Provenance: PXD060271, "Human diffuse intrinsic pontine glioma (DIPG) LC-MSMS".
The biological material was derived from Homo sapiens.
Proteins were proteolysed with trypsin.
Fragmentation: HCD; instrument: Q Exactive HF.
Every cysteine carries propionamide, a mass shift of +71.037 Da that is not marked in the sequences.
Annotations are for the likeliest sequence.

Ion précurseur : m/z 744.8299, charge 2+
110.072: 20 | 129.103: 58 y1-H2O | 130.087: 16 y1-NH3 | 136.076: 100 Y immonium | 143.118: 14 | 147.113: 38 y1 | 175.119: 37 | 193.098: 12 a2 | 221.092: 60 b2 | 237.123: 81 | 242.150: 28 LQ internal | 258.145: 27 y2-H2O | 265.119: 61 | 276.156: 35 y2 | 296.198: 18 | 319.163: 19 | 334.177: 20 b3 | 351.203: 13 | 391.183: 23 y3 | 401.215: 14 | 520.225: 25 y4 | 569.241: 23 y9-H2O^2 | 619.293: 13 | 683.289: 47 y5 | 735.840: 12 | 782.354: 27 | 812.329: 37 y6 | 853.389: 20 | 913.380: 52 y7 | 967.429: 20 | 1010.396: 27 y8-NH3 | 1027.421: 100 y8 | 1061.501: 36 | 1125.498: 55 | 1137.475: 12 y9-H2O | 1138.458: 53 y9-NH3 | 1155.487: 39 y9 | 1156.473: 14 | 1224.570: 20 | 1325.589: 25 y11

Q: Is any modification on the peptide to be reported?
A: No, none.

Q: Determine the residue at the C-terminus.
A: K (lysine).

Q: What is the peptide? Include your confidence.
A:
- YGLQNTEYEDEK: very strong